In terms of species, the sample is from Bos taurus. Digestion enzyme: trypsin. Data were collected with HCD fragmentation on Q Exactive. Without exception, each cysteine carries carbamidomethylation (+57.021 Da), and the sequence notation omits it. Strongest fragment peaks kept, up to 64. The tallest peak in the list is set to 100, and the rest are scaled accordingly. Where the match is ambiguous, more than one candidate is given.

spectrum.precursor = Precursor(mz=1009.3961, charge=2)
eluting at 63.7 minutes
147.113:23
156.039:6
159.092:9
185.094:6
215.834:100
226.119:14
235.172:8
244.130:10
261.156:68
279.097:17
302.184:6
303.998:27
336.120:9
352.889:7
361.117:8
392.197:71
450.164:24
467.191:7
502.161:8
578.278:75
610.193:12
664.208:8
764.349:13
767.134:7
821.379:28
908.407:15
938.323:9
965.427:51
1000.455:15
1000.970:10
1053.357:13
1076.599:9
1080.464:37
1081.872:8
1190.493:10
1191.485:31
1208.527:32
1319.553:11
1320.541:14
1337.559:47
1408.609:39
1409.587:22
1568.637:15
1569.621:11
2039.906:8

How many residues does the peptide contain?
Peptide length = 17 residues.

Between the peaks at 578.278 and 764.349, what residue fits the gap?
The gap comes to 186.071. The residue that fits is tryptophan (W), residue mass 186.079.

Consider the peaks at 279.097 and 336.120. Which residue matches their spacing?
The interval measures 57.023 and matches glycine (G), residue mass 57.021.

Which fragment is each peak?
147.113 [y1] | 159.092 [imm(W)] | 244.130 [y2-17] | 261.156 [y2] | 279.097 [b2] | 336.120 [b3] | 361.117 [int(CAE)] | 392.197 [y3] | 450.164 [b4] | 578.278 [y4] | 610.193 [b5] | 664.208 [b6-17] | 764.349 [y5] | 821.379 [y6] | 908.407 [y7] | 938.323 [b8] | 965.427 [y8] | 1053.357 [b9] | 1080.464 [y9] | 1190.493 [y10-18] | 1191.485 [y10-17] | 1208.527 [y10] | 1319.553 [y11-18] | 1320.541 [y11-17] | 1337.559 [y11] | 1408.609 [y12] | 1568.637 [y13]

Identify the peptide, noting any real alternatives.
YDGNCAEQDGSGWWMNK (99%)

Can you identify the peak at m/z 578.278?
m/z 578.278: y4, the last 4 residues (WMNK), charge 1+.

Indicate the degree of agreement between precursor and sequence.
The m/z should be 1009.3938 in theory, so the error is +2.3 ppm.

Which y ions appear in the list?
y1, y2, y3, y4, y5, y6, y7, y8, y9, y10, y11, y12 and y13.